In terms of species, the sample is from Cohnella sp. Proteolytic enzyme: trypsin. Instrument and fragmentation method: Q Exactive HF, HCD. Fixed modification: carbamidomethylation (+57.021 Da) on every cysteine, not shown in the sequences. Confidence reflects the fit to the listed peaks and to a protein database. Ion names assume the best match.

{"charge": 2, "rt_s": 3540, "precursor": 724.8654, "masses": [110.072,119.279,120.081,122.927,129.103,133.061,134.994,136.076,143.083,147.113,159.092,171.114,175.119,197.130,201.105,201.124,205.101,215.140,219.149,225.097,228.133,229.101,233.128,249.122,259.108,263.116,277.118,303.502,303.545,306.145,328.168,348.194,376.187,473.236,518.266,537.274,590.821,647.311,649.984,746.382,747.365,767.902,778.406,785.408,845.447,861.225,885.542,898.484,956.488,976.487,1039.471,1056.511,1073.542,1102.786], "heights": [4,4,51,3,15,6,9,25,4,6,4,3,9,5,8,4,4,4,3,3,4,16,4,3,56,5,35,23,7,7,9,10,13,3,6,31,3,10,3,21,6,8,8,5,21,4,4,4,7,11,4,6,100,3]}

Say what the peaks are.
y1 +R at 175.119, y4 +QTN at 518.266, y5 +E at 647.311, y6 +V at 746.382, y7 +V at 845.447, y8 +M at 976.487, y9 +P at 1073.542, y9²⁺ at 537.274, b2 +[+42.0106]-SF at 277.118, b3 +V at 376.187, b4 +P at 473.236, y9-NH3 at 1056.511, b2-H2O at 259.108, a2 at 249.122, a3 at 348.194, internal VP at 197.130, internal PM-CO at 201.105, internal PM at 229.101, internal VPM at 328.168, imm. F at 120.081

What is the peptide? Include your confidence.
[+42.0106]-SFVPMVVEQTNR
Match probability: 99%
Close rivals: none in contention

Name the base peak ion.
m/z 1073.542 is identified as y9, representing the last 9 residues (PMVVEQTNR), charge 1+.

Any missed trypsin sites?
None.